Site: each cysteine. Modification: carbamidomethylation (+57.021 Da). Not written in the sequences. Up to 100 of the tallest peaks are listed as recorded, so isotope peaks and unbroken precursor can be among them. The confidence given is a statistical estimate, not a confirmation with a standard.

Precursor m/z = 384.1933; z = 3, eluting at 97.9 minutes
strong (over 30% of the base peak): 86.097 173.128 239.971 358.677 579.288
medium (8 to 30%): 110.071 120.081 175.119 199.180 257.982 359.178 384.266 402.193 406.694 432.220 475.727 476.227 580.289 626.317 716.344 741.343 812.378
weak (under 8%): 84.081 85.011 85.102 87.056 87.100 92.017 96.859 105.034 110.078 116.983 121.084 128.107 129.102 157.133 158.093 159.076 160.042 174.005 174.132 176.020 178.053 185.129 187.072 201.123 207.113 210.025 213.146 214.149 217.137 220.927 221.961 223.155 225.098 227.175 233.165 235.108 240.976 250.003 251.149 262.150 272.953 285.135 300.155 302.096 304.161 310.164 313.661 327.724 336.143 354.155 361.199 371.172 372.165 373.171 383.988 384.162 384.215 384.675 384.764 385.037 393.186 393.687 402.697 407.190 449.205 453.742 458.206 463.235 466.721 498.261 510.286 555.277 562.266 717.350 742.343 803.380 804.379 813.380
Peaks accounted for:
175.119: y(1)
304.161: y(2)
432.220: y(3)
579.288: y(4)
716.344: y(5)
358.677: y(5)++
803.380: y(6)
402.193: y(6)++
475.727: y(7)++
201.123: b(2)
158.093: y(1)-NH3
562.266: y(4)-NH3
393.186: y(6)-H2O++
466.721: y(7)-H2O++
173.128: a(2)
207.113: int FS-CO
225.098: int SH
235.108: int FS
285.135: int HF
354.155: int FSH-H2O
372.165: int FSH
86.097: immonium L/I
110.071: immonium H
120.081: immonium F
87.100: immonium L/I iso1
121.084: immonium F iso1
174.132: a(2) iso1
359.178: y(5)++ iso1
373.171: int FSH iso1
393.687: y(6)-H2O++ iso1
402.697: y(6)++ iso1
476.227: y(7)++ iso1
580.289: y(4) iso1
717.350: y(5) iso1
804.379: y(6) iso1
Leading candidate: SIFSHFQER
Reliability: confident
PTMs: none | Theoretical neutral mass: 1149.5567 Da | Error: +1.2 ppm | Cleavages seen: 7 of 8 | Protein match: PrkA AAA domain-containing protein (PA0588, Q9I5U9) | Species: Pseudomonas aeruginosa | Stretches of unproven order: S1-I2
Probably co-isolated: LLLADAGHWR [z=3] - b(2) 227.175, y(2) 361.199, y(4) 555.277, y(5) 626.317, y(6) 741.343, y(7) 812.378

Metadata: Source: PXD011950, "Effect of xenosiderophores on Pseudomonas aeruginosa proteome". The specimen is from Pseudomonas aeruginosa PAO1. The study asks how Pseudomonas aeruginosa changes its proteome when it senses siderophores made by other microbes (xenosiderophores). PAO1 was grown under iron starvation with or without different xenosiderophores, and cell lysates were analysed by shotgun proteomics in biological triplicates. The sample: strain: PAO1; material: cell lysate; medium: iron-starvation medium. Proteolytic enzyme: trypsin. Acquisition was done on Q Exactive.